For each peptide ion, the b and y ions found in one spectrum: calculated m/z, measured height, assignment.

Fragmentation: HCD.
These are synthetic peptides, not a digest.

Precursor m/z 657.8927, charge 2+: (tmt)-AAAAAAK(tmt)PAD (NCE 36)
(301.207,260) [b1]
(302.135,150) [y3]
(372.244,250) [b2]
(443.282,240) [b3]
(507.329,1000) [b7++]
(514.319,180) [b4]
(585.356,230) [b5]
(591.374,210) [b9++]
(656.393,210) [b6]
(659.393,150) [y4]
(730.430,140) [y5]
(801.467,110) [y6]
(872.504,120) [y7]
(943.541,120) [y8]
(1014.578,130) [y9]

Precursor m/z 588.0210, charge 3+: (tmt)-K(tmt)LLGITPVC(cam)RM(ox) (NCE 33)
(166.053,80) [y1]
(294.218,190) [b1++]
(339.657,90) [y5++]
(350.760,450) [b2++]
(390.181,50) [y6++]
(407.302,730) [b3++]
(435.812,440) [b4++]
(482.185,40) [y3]
(492.355,570) [b5++]
(542.878,1000) [b6++]
(587.428,290) [b1]
(591.405,20) [b7++]
(640.939,410) [b8++]
(678.306,270) [y5]
(700.512,20) [b2]
(720.954,130) [b9++]
(779.354,130) [y6]
(870.618,50) [b4]
(892.438,30) [y7]
(949.459,130) [y8]
(983.702,40) [b5]
(1062.543,40) [y9]
(1084.749,60) [b6]

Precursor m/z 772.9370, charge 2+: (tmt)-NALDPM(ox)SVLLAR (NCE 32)
(175.119,108) [y1]
(344.213,108) [b1]
(415.250,108) [b2]
(528.334,92) [b3]
(571.393,46) [y5]
(643.361,1000) [b4]
(658.425,15) [y6]
(902.513,354) [y8]
(1017.540,31) [y9]
(1073.550,15) [b8]
(1130.624,15) [y10]
(1186.634,15) [b9]
(1201.661,31) [y11]
(1370.755,15) [b11]

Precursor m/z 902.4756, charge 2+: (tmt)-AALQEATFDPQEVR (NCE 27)
(175.119,50) [y1]
(274.187,90) [y2]
(301.207,60) [b1]
(372.244,80) [b2]
(485.328,80) [b3]
(613.387,70) [b4]
(628.341,1000) [y5]
(742.430,70) [b5]
(813.467,50) [b6]
(890.437,20) [y7]
(914.514,30) [b7]
(991.484,20) [y8]
(1061.583,20) [b8]
(1062.521,30) [y9]
(1176.610,310) [b9]
(1191.564,10) [y10]
(1319.623,10) [y11]

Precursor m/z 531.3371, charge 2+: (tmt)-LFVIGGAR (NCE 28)
(175.119,720) [y1]
(303.178,50) [y3]
(343.254,820) [b1]
(360.199,220) [y4]
(473.283,260) [y5]
(490.323,330) [b2]
(572.352,300) [y6]
(589.391,550) [b3]
(702.475,520) [b4]
(719.420,1000) [y7]
(759.497,240) [b5]
(816.518,280) [b6]
(887.555,470) [b7]

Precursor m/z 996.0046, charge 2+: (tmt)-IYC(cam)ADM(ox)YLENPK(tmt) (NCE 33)
(343.254,420) [b1]
(376.276,130) [y1]
(473.328,1000) [y2]
(506.318,190) [b2]
(587.371,290) [y3]
(666.348,110) [b3]
(716.414,150) [y4]
(737.385,70) [b4]
(829.498,90) [y5]
(852.412,340) [b5]
(992.561,60) [y6]
(999.448,40) [b6]
(1139.597,30) [y7]
(1162.511,50) [b7]
(1275.595,20) [b8]
(1404.638,30) [b9]
(1518.681,30) [b10]
(1648.755,20) [y11]

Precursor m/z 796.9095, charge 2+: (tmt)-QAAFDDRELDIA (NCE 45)
(203.139,90) [y2]
(429.266,1000) [b2]
(500.303,800) [b3]
(517.267,60) [b7++]
(581.788,40) [b8++]
(647.371,260) [b4]
(695.844,100) [b10++]
(716.394,360) [y6]
(762.398,480) [b5]
(831.421,320) [y7]
(877.425,350) [b6]
(946.448,40) [y8]
(1093.516,50) [y9]
(1164.553,40) [y10]
(1235.590,50) [y11]

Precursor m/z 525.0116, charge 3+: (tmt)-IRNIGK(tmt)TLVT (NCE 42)
(120.066,339) [y1]
(219.134,220) [y2]
(250.181,525) [b2++]
(307.203,322) [b3++]
(332.218,17) [y3]
(343.254,305) [b1]
(363.745,34) [b4++]
(392.256,85) [b5++]
(499.355,153) [b2]
(570.885,322) [b6++]
(613.398,1000) [b3]
(621.408,746) [b7++]
(677.950,576) [b8++]
(726.482,68) [b4]
(727.485,68) [b9++]
(783.504,322) [b5]
(847.545,153) [y6]
(960.629,85) [y7]
(1074.672,51) [y8]

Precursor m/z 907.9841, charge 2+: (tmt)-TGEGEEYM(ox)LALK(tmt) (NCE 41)
(331.218,420) [b1]
(376.276,1000) [y1]
(388.239,240) [b2]
(489.360,490) [y2]
(517.282,500) [b3]
(560.397,420) [y3]
(574.303,230) [b4]
(673.481,190) [y4]
(703.346,560) [b5]
(832.389,750) [b6]
(995.452,400) [b7]
(1142.487,30) [b8]
(1255.571,10) [b9]

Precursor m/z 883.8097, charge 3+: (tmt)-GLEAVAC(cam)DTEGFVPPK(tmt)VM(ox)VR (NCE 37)
(175.119,195) [y1]
(274.187,46) [y2]
(287.192,103) [b1]
(400.276,149) [b2]
(487.805,23) [y6++]
(529.318,414) [b3]
(536.331,471) [y7++]
(585.865,57) [y8++]
(600.355,759) [b4]
(687.910,46) [y10++]
(699.424,1000) [b5]
(770.461,770) [b6]
(802.955,23) [y12++]
(930.492,161) [b7]
(974.602,34) [y6]
(1045.519,310) [b8]
(1065.569,11) [b16++]
(1071.655,299) [y7]
(1146.566,69) [b9]
(1170.723,23) [y8]
(1275.609,57) [b10]
(1332.630,172) [b11]
(1374.813,23) [y10]
(1479.699,57) [b12]
(1578.767,46) [b13]

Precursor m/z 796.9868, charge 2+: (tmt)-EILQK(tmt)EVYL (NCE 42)
(295.165,40) [y2]
(359.213,1000) [b1]
(472.297,580) [b2]
(535.852,250) [b5++]
(585.381,430) [b3]
(600.374,790) [b6++]
(649.908,150) [b7++]
(713.440,280) [b4]
(731.440,80) [b8++]
(880.534,110) [y5]
(1008.593,60) [y6]
(1121.677,40) [y7]
(1199.740,10) [b6]
(1234.761,30) [y8]

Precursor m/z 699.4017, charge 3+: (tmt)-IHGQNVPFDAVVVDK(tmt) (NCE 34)
(240.660,10) [b2++]
(333.200,200) [b4++]
(343.254,60) [b1]
(376.276,550) [y1]
(390.222,1000) [b5++]
(439.756,810) [b6++]
(480.313,110) [b2]
(488.282,90) [b7++]
(491.303,550) [y2]
(537.335,50) [b3]
(561.817,50) [b8++]
(590.371,780) [y3]
(609.850,20) [y9++]
(619.330,530) [b9++]
(654.849,440) [b10++]
(665.393,70) [b4]
(689.440,730) [y4]
(704.383,80) [b11++]
(779.436,230) [b5]
(780.435,60) [y12++]
(788.508,160) [y5]
(859.545,80) [y6]
(878.505,600) [b6]
(974.572,70) [y7]
(975.557,20) [b7]
(1121.640,30) [y8]
(1122.626,20) [b8]
(1218.693,130) [y9]
(1237.653,20) [b9]
(1308.690,20) [b10]